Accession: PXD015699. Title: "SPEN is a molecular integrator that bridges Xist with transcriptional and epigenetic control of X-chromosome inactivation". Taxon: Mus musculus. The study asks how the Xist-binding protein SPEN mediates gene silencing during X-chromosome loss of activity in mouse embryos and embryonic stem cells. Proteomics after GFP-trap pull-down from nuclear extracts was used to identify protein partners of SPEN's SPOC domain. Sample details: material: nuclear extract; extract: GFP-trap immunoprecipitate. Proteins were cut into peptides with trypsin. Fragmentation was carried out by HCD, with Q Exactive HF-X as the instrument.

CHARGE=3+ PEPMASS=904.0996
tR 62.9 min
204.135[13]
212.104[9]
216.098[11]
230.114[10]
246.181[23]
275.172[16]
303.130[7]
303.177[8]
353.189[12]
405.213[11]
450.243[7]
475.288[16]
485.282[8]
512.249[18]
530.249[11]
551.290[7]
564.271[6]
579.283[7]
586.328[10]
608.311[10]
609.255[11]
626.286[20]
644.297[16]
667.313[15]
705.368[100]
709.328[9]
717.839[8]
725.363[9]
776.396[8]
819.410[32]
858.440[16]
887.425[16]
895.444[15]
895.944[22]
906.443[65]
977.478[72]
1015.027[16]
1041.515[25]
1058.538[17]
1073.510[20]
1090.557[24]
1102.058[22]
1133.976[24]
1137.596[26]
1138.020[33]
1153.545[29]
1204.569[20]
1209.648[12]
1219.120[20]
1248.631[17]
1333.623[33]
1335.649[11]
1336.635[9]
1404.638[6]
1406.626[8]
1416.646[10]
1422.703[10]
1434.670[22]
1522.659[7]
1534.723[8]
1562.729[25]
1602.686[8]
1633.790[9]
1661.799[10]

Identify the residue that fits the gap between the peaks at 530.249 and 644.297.
The separation is 114.048, consistent with asparagine (N) at residue mass 114.043.

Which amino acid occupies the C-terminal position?
R, arginine.

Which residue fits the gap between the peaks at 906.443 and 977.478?
The interval measures 71.035 and matches alanine (A), residue mass 71.037.

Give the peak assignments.
NP internal: 212.104
b(3): 216.098
b(4): 303.130
y(2): 303.177
y(6)^2: 353.189
y(3): 450.243
b(7)-H2O: 512.249
b(7): 530.249
y(4): 551.290
y(5): 608.311
b(8)-H2O: 626.286
b(8): 644.297
y(6): 705.368
y(7): 819.410
y(8): 906.443
y(9): 977.478
b(12): 1073.510
y(10): 1090.557
y(24)^2: 1204.569
y(12): 1248.631
y(13): 1335.649
y(14): 1422.703
b(18)-H2O: 1602.686

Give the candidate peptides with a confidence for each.
GTGSGGLNPNAFSQSSGTLASNPGTFQR, probability 99%

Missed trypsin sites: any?
No site was missed.

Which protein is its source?
Decreased expression in renal and prostate cancer protein (Derpc, P0CG14), residues 369 to 396.

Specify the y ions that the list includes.
y2, y3, y4, y5, y6, y7, y8, y9, y10, y12, y13, y14 and y24.